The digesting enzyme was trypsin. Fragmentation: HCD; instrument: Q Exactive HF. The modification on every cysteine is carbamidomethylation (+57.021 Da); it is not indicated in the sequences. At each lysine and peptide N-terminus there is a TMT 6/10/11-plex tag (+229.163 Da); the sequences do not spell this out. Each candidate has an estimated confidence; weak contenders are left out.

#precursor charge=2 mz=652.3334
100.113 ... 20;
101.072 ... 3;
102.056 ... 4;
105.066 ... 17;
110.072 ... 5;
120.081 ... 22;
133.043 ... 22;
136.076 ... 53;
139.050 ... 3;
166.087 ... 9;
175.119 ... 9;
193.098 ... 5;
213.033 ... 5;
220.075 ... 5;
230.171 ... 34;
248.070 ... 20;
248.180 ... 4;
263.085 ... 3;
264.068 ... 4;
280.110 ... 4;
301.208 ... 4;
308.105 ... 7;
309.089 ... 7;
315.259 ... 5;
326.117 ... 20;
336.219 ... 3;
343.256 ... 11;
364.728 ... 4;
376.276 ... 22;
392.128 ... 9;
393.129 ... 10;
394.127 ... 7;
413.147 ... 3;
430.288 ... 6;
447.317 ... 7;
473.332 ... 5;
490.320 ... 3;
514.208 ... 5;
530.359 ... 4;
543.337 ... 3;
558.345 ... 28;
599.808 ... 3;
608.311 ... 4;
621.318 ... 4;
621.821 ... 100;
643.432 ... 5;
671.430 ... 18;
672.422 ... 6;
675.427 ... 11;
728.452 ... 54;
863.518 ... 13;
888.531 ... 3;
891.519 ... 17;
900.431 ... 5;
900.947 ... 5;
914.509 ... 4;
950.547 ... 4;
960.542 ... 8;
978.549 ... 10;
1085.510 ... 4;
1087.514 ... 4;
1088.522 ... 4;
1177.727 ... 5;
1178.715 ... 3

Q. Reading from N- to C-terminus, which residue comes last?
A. F, phenylalanine.

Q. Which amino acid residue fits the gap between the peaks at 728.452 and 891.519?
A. gap=163.067; residue=tyrosine (Y); residue mass=163.063

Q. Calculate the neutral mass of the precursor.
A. First m/z − 1.00728, then × 2: 1302.652 Da.

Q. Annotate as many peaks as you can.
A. b5 (728.452), immonium Y (136.076), intact tag (230.171), b3 (558.345), immonium F (120.081), immonium C(cam) (133.043), y2 (326.117), b4 (671.430), b6 (891.519), a6 (863.518), b1 (343.256), b7 (978.549), y1 (166.087), b7-H2O (960.542), y2-H2O (308.105), b2 (430.288), a4 (643.432), a1 (315.259), immonium Q (101.072), y3 (413.147)

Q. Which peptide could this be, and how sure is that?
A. ISQLGYSCF
Probability: 99%